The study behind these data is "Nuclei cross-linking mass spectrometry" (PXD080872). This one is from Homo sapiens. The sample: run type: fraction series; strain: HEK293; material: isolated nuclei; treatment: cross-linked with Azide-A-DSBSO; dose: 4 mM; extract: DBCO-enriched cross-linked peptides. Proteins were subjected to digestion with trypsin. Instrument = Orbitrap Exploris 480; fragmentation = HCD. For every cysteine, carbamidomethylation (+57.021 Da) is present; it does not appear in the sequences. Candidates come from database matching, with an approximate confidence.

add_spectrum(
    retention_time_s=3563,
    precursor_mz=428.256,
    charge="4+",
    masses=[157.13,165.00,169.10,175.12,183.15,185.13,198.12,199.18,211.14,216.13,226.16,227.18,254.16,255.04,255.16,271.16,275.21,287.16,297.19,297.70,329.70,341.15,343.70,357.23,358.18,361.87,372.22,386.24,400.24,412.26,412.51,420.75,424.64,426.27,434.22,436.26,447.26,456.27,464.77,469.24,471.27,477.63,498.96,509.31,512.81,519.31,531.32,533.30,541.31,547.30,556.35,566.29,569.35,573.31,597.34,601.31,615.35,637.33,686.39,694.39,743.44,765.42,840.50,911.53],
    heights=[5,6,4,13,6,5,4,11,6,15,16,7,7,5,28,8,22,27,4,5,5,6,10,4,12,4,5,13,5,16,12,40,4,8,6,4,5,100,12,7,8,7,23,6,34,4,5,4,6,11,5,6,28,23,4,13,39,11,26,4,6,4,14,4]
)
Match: SKPLM(+15.99)LIAPKPQDKK
Match confidence: near certain
Other possibilities: none
Chemical formula: C77H136N20O21S
Theoretical neutral mass: 1708.9910 Da
Share of listed intensity explained: 75%
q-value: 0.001
Protein match: Activity-dependent neuroprotector homeobox protein (ADNP, Q9H2P0)
Position in protein: 265-279
Taxon: Homo sapiens
Neutral mass: 1708.995 Da
Residues the ladder does not order: S1-K2, P3-L4, P11-D13
Peak labels: 157.13 is internal-IA-CO; 169.10 is internal-AP; 183.15 is internal-PL-CO; 185.13 is internal-IA; 198.12 is b2-H2O; 199.18 is internal-LI-CO; 211.14 is internal-PL; 216.13 is b2; 226.16 is internal-KP; 227.18 is internal-LI; 275.21 is y2; 287.16 is b5²⁺; 297.19 is internal-APK; 341.15 is internal-PQD; 343.70 is b6²⁺; 358.18 is internal-PLM(+15.99); 372.22 is y6²⁺; 400.24 is b7²⁺; 412.26 is precursor-CH4SO⁴⁺; 412.51 is precursor-CH4SO⁴⁺ isotope; 420.75 is y7²⁺; 426.27 is b4; 447.26 is y8-H2O²⁺; 456.27 is y8²⁺; 469.24 is internal-KPQD; 471.27 is internal-PLM(+15.99)L; 498.96 is y13³⁺; 509.31 is b5-CH4SO; 512.81 is y9²⁺; 566.29 is internal-PKPQD; 569.35 is y10²⁺; 573.31 is b5; 597.34 is y5-H2O; 615.35 is y5; 686.39 is b6; 694.39 is internal-PKPQDK; 743.44 is y6; 840.50 is y7; 911.53 is y8